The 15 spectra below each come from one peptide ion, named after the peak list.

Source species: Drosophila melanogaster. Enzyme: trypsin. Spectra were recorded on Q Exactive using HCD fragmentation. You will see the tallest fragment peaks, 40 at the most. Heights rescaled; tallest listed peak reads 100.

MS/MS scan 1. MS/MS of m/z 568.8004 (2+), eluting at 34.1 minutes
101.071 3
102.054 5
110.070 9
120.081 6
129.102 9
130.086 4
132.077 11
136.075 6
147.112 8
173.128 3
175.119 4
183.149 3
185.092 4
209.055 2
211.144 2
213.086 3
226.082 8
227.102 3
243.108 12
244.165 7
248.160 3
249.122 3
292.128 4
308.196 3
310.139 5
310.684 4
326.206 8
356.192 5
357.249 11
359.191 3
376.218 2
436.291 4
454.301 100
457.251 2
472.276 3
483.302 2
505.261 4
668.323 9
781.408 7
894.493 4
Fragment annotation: 147.11 is y1, 248.16 is y2, 376.22 is y3, 505.26 is y4, 668.32 is y5, 781.41 is y6, 894.49 is y7, 243.11 is b2, 356.19 is b3, 129.10 is y1-H2O, 130.09 is y1-NH3, 359.19 is y3-NH3, 226.08 is b2-NH3, 101.07 is Q immonium, 102.05 is E immonium, 136.08 is Y immonium
Shortlist: {"NQLLYEQTK": "99%"}
Molecular formula: C50H81N13O17
Calculated monoisotopic mass: 1135.5873 Da
Precursor mass error: -1.0 ppm
Explained intensity: 31%
Cleavages seen: 7 of 8

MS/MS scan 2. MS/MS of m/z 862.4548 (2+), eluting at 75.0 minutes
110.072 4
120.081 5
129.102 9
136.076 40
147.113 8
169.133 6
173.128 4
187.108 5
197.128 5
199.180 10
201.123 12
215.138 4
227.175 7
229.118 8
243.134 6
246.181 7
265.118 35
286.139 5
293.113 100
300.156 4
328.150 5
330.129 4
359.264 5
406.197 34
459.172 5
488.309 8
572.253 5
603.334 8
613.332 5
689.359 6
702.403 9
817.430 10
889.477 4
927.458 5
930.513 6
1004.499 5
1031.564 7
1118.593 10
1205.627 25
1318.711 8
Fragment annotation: 147.11 is y1, 246.18 is y2, 359.26 is y3, 488.31 is y4, 603.33 is y5, 702.40 is y6, 817.43 is y7, 930.51 is y8, 1031.56 is y9, 1118.59 is y10, 1205.63 is y11, 1318.71 is y12, 293.11 is b2, 406.20 is b3, 129.10 is y1-H2O, 1004.50 is b9-H2O, 265.12 is a2, 173.13 is int(LS-CO), 197.13 is int(TI-H2O), 199.18 is int(LL-CO), 201.12 is int(LS), 215.14 is int(TI), 227.18 is int(LL), 229.12 is int(ID), 243.13 is int(EL), 330.13 is int(DVD), 459.17 is int(DVDE), 136.08 is Y immonium
Shortlist: {"YELLSSTIDVDEIVK": "99%"}
Molecular formula: C77H126N16O28
Calculated monoisotopic mass: 1722.8927 Da
Precursor mass error: +1.3 ppm
Explained intensity: 87%
Cleavages seen: 13 of 14

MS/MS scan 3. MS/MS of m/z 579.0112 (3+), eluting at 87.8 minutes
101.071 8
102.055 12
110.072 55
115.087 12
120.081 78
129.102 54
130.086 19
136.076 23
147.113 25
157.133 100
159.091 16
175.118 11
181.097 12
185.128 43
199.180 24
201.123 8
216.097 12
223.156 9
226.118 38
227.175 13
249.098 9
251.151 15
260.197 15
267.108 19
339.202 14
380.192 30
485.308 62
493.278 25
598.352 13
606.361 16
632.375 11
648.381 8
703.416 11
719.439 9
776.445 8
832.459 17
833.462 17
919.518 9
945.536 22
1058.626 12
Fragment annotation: 147.11 is y1, 260.20 is y2, 485.31 is y4, 632.38 is y5, 703.42 is y6, 832.46 is y7, 945.54 is y8, 1058.63 is y9, 598.35 is y10^2, 185.13 is b2, 339.20 is b6^2, 129.10 is y1-H2O, 130.09 is y1-NH3, 157.13 is a2, 199.18 is int(LI-CO), 223.16 is int(HL-CO), 226.12 is int(PQ), 227.18 is int(LI), 249.10 is int(EH-H2O), 251.15 is int(HL), 267.11 is int(EH), 380.19 is int(IEH), 493.28 is int(IIEH), 101.07 is Q immonium, 102.06 is E immonium, 110.07 is H immonium, 120.08 is F immonium, 833.46 is y7 M+1
Shortlist: {"ALIIEHLIEAFPQIK": "99%"}
Molecular formula: C83H135N19O21
Calculated monoisotopic mass: 1734.0080 Da
Precursor mass error: +2.2 ppm
Explained intensity: 84%
Cleavages seen: 10 of 14
Organism: Drosophila melanogaster

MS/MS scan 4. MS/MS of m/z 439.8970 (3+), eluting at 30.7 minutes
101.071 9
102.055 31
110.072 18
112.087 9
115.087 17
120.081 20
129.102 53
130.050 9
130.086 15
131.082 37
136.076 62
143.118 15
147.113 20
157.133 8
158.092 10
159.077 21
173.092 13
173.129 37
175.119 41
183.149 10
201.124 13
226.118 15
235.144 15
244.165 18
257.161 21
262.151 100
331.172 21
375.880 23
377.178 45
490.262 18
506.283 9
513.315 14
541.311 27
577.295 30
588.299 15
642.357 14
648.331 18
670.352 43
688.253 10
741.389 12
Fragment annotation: 175.12 is y1, 262.15 is y2, 377.18 is y3, 490.26 is y4, 577.30 is y5, 648.33 is y6, 331.17 is b3, 541.31 is b5, 670.35 is b6, 741.39 is b7, 158.09 is y1-NH3, 513.32 is a5, 642.36 is a6, 102.06 is E immonium, 112.09 is R-NH3 immonium
Shortlist: {"SSRPLEASIDSR": "99%"}
Molecular formula: C53H92N18O21
Calculated monoisotopic mass: 1316.6684 Da
Precursor mass error: +0.6 ppm
Explained intensity: 46%
Cleavages seen: 8 of 11
Organism: Drosophila melanogaster

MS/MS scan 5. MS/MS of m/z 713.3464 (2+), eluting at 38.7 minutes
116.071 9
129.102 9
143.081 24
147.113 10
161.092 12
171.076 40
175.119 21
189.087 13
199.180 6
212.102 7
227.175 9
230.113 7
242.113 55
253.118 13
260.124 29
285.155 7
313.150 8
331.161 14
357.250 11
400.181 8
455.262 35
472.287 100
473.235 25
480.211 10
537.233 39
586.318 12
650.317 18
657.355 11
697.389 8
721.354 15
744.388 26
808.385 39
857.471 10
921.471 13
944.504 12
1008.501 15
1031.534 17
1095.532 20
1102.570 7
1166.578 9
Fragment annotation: 147.11 is y1, 480.21 is y4, 537.23 is y5, 650.32 is y6, 721.35 is y7, 808.39 is y8, 921.47 is y9, 1008.50 is y10, 1095.53 is y11, 1166.58 is y12, 189.09 is b2, 260.12 is b3, 331.16 is b4, 129.10 is y1-H2O, 473.24 is y5-CH4SO, 586.32 is y6-CH4SO, 657.36 is y7-CH4SO, 744.39 is y8-CH4SO, 857.47 is y9-CH4SO, 944.50 is y10-CH4SO, 1031.53 is y11-CH4SO, 1102.57 is y12-CH4SO, 171.08 is b2-H2O, 242.11 is b3-H2O, 313.15 is b4-H2O, 400.18 is b5-H2O, 161.09 is a2, 143.08 is int(AA), 212.10 is int(AAS-H2O), 230.11 is int(AAS)
Shortlist: {"STAASSLSAIGGM(ox)EK": "99%"}
Molecular formula: C57H100N16O24S
Calculated monoisotopic mass: 1424.6817 Da
Precursor mass error: -2.4 ppm
Explained intensity: 71%
Cleavages seen: 11 of 14
Organism: Drosophila melanogaster

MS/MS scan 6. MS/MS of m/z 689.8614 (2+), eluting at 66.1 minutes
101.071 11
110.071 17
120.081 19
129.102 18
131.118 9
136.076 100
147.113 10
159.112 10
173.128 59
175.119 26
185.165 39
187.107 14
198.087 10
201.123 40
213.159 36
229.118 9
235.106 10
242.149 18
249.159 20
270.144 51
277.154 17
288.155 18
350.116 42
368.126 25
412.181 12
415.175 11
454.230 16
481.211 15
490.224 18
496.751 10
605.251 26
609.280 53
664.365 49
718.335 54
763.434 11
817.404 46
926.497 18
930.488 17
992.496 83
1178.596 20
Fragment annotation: 175.12 is y1, 992.50 is y8, 496.75 is y8^2, 1178.60 is y10, 201.12 is b2, 288.16 is b3, 270.14 is b3-H2O, 173.13 is a2, 101.07 is Q immonium, 120.08 is F immonium
Shortlist: {"TVSVPNFSQIMR": "90%"}
Molecular formula: C60H99N17O18S
Calculated monoisotopic mass: 1377.7075 Da
Precursor mass error: +0.6 ppm
Explained intensity: 31%
Cleavages seen: 4 of 11
Organism: Drosophila melanogaster

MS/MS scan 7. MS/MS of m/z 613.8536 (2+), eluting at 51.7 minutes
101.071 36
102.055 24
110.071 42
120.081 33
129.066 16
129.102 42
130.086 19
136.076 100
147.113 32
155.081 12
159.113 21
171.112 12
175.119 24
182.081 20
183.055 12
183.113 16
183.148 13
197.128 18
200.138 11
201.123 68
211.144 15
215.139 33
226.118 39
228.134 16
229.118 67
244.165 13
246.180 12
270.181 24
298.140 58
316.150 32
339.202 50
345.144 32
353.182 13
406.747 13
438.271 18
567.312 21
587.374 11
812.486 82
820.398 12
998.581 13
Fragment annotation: 147.11 is y1, 246.18 is y2, 587.37 is y5, 812.49 is y7, 406.75 is y7^2, 998.58 is y9, 229.12 is b2, 316.15 is b3, 129.10 is y1-H2O, 130.09 is y1-NH3, 298.14 is b3-H2O, 201.12 is a2, 339.20 is int(PQL), 438.27 is int(VPQL), 567.31 is int(PQLVE), 101.07 is Q immonium, 102.06 is E immonium
Shortlist: {"VESVPQLVEVK": "99%"}
Molecular formula: C55H95N13O18
Calculated monoisotopic mass: 1225.6918 Da
Precursor mass error: +0.7 ppm
Explained intensity: 52%
Cleavages seen: 6 of 10
Organism: Drosophila melanogaster

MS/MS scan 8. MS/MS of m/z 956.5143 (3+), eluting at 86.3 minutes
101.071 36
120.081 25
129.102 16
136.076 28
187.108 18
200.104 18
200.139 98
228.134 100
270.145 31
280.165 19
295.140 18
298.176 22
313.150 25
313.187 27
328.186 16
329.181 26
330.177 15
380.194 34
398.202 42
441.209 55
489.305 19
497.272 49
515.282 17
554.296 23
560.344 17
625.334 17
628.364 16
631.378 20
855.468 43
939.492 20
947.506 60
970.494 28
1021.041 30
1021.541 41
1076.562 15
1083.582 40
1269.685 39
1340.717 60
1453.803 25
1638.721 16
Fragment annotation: 489.31 is y4, 560.34 is y5, 631.38 is y6, 855.47 is y8, 970.49 is y9, 1083.58 is y10, 1269.69 is y12, 1340.72 is y13, 1453.80 is y14, 947.51 is y18^2, 1021.04 is y19^2, 228.13 is b2, 329.18 is b3, 515.28 is b5, 628.36 is b6, 129.10 is y1-H2O, 1076.56 is y20-NH3^2, 398.20 is b4-H2O, 497.27 is b5-H2O, 200.14 is a2, 187.11 is int(SV), 200.10 is int(AQ), 295.14 is int(PSQ-H2O), 313.15 is int(PSQ), 313.19 is int(LAQ), 328.19 is int(VID), 441.21 is int(PSQQ), 554.30 is int(PSQQI), 625.33 is int(PSQQIA), 101.07 is Q immonium, 120.08 is F immonium, 1021.54 is y19^2 M+1
Shortlist: {"NITSVLAQFPSQQIASVIDSHAATLQK": "99%"}
Molecular formula: C126H207N35O41
Calculated monoisotopic mass: 2866.5189 Da
Precursor mass error: +0.8 ppm
Explained intensity: 85%
Cleavages seen: 15 of 26
Organism: Drosophila melanogaster

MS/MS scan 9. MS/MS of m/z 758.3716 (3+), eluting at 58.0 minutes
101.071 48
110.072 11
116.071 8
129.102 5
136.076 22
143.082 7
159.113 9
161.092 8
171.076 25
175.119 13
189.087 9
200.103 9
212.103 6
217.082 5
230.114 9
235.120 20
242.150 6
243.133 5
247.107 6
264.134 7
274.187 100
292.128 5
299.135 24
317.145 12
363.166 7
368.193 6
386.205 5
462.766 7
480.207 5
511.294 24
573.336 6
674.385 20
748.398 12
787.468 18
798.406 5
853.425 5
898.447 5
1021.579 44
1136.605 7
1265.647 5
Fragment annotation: 175.12 is y1, 274.19 is y2, 573.34 is y5, 674.39 is y6, 787.47 is y7, 462.77 is y8^2, 1021.58 is y9, 511.29 is y9^2, 1136.61 is y10, 1265.65 is y11, 189.09 is b2, 317.15 is b3, 480.21 is b4, 853.43 is y15-NH3^2, 171.08 is b2-H2O, 299.14 is b3-H2O, 161.09 is a2, 200.10 is int(AQ), 212.10 is int(TQ-H2O), 217.08 is int(TD), 230.11 is int(TQ), 235.12 is int(PH), 243.13 is int(LE), 264.13 is int(QY-CO), 292.13 is int(QY), 363.17 is int(QYA), 101.07 is Q immonium, 110.07 is H immonium, 136.08 is Y immonium
Shortlist: {"STQYAQTDLEDPHLTLADVR": "99%"}
Molecular formula: C97H153N27O36
Calculated monoisotopic mass: 2272.0972 Da
Precursor mass error: -1.8 ppm
Explained intensity: 87%
Cleavages seen: 12 of 19
Organism: Drosophila melanogaster

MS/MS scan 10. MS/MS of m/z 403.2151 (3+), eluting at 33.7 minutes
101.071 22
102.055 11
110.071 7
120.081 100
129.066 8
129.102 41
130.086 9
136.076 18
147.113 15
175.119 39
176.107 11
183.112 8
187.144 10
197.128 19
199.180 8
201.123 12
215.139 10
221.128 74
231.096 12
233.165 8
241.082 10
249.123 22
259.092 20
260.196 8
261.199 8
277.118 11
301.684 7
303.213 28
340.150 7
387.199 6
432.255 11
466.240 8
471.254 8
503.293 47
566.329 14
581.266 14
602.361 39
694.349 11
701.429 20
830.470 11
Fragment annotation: 175.12 is y1, 303.21 is y2, 432.26 is y3, 503.29 is y4, 602.36 is y5, 301.68 is y5^2, 701.43 is y6, 830.47 is y7, 249.12 is b2, 471.25 is y8-H2O^2, 221.13 is a2, 231.10 is int(EE-CO), 241.08 is int(EE-H2O), 259.09 is int(EE), 277.12 is int(FE), 102.06 is E immonium, 120.08 is F immonium
Shortlist: {"TFEEVVAEKR": "99%"}
Molecular formula: C53H86N14O18
Calculated monoisotopic mass: 1206.6245 Da
Precursor mass error: -0.8 ppm
Explained intensity: 63%
Cleavages seen: 8 of 9
Organism: Drosophila melanogaster

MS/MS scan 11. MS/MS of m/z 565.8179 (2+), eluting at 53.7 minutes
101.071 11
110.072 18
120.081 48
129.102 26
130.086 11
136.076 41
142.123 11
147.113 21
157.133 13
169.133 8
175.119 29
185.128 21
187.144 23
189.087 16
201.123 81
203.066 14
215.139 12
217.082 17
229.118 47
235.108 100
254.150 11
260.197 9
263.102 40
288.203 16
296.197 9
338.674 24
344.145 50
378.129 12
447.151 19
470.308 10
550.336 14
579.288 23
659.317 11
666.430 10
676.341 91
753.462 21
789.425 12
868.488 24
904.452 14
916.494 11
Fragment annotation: 147.11 is y1, 260.20 is y2, 916.49 is y8, 215.14 is b2, 129.10 is y1-H2O, 130.09 is y1-NH3, 187.14 is a2
Shortlist: {"LTDEDIALIK": "90%"}
Molecular formula: C50H87N11O18
Calculated monoisotopic mass: 1129.6231 Da
Precursor mass error: -1.6 ppm
Explained intensity: 11%
Cleavages seen: 3 of 9
Organism: Drosophila melanogaster

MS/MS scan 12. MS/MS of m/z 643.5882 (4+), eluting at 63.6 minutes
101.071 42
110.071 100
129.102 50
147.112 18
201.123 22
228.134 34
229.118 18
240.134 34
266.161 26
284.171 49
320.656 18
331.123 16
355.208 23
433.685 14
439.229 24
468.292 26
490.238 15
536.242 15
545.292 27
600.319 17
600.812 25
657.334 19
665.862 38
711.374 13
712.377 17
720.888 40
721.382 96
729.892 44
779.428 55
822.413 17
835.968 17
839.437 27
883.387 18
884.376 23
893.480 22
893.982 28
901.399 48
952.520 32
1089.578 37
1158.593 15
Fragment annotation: 147.11 is y1, 284.17 is y2, 355.21 is y3, 468.29 is y4, 711.37 is y6, 839.44 is y7, 952.52 is y8, 1089.58 is y9, 545.29 is y9^2, 665.86 is y11^2, 729.89 is y12^2, 779.43 is y13^2, 835.97 is y14^2, 893.48 is y15^2, 901.40 is b8, 129.10 is y1-H2O, 266.16 is y2-H2O, 822.41 is y7-NH3, 600.32 is y10-H2O^2, 600.81 is y10-NH3^2, 720.89 is y12-H2O^2, 721.38 is y12-NH3^2, 240.13 is b2-H2O, 439.23 is b4-H2O, 320.66 is b6-H2O^2, 883.39 is b8-H2O, 884.38 is b8-NH3, 201.12 is int(DL-CO), 228.13 is int(VQ), 229.12 is int(DL), 331.12 is int(SQD), 101.07 is Q immonium, 110.07 is H immonium, 893.98 is y15^2 M+1
Shortlist: {"EKQANSQDLVQLQHLQQDLAHK": "99%"}
Molecular formula: C109H179N35O37
Calculated monoisotopic mass: 2570.3201 Da
Precursor mass error: +1.4 ppm
Explained intensity: 92%
Cleavages seen: 13 of 21
Organism: Drosophila melanogaster

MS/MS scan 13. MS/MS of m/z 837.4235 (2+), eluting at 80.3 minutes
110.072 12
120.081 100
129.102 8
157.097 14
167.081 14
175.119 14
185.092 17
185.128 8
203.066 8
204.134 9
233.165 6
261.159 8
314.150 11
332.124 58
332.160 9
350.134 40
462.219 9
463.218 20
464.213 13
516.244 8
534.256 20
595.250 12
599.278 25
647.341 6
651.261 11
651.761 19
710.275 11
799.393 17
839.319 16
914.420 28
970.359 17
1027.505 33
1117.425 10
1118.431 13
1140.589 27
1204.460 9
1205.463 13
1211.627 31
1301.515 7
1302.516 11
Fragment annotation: 204.13 is y2, 462.22 is y4, 599.28 is y5, 799.39 is y7, 914.42 is y8, 1027.51 is y9, 1140.59 is y10, 1211.63 is y11, 203.07 is b2, 350.13 is b3, 463.22 is b4, 534.26 is b5, 647.34 is b6, 129.10 is y1-H2O, 332.12 is b3-H2O, 516.24 is b5-H2O, 185.13 is int(LA), 233.17 is int(FL-CO), 261.16 is int(FL), 110.07 is H immonium, 120.08 is F immonium
Shortlist: {"DSFLALLDSLHEEGK": "99%"}
Molecular formula: C74H116N18O26
Calculated monoisotopic mass: 1672.8308 Da
Precursor mass error: +1.0 ppm
Explained intensity: 67%
Cleavages seen: 10 of 14
Organism: Drosophila melanogaster

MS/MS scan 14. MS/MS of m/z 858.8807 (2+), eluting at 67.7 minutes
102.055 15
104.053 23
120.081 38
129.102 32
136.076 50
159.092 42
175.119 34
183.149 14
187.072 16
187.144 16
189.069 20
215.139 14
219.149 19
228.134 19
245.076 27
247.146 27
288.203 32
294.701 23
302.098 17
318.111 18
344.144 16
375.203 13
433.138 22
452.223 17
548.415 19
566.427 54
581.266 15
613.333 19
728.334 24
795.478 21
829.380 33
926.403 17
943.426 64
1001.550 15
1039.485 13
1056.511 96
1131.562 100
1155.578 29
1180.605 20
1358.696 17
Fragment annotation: 175.12 is y1, 452.22 is y3, 581.27 is y4, 728.33 is y5, 829.38 is y6, 943.43 is y7, 1056.51 is y8, 1155.58 is y9, 189.07 is b2, 318.11 is b3, 433.14 is b4, 926.40 is y7-NH3, 1039.49 is y8-NH3, 187.07 is int(GE), 228.13 is int(LN), 245.08 is int(ED), 302.10 is int(GED), 344.14 is int(DEV), 102.06 is E immonium, 104.05 is M immonium, 120.08 is F immonium, 136.08 is Y immonium
Shortlist: {"MGEDEVLNTFENYR": "99%"}
Molecular formula: C73H109N19O27S
Calculated monoisotopic mass: 1715.7461 Da
Precursor mass error: +0.4 ppm
Explained intensity: 56%
Cleavages seen: 11 of 13
Organism: Drosophila melanogaster

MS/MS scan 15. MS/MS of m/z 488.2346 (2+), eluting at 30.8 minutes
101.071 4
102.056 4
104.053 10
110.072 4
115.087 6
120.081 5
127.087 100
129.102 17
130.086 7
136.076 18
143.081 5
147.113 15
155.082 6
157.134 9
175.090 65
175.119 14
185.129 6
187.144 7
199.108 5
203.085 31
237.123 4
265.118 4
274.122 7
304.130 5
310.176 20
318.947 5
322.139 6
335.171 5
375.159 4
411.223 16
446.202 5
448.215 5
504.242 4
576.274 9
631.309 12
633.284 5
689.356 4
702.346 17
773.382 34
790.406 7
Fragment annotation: 147.11 is y1, 310.18 is y2, 411.22 is y3, 631.31 is y5, 702.35 is y6, 773.38 is y7, 203.09 is b2, 274.12 is b3, 129.10 is y1-H2O, 130.09 is y1-NH3, 175.09 is a2, 115.09 is int(AA-CO), 143.08 is int(AA), 237.12 is int(YT-CO), 265.12 is int(YT), 304.13 is int(GYT-H2O), 322.14 is int(GYT), 104.05 is M immonium, 136.08 is Y immonium
Shortlist: {"AMAAGYTYK": "99%"}
Molecular formula: C44H66N10O13S
Calculated monoisotopic mass: 974.4532 Da
Precursor mass error: +1.5 ppm
Explained intensity: 58%
Cleavages seen: 6 of 8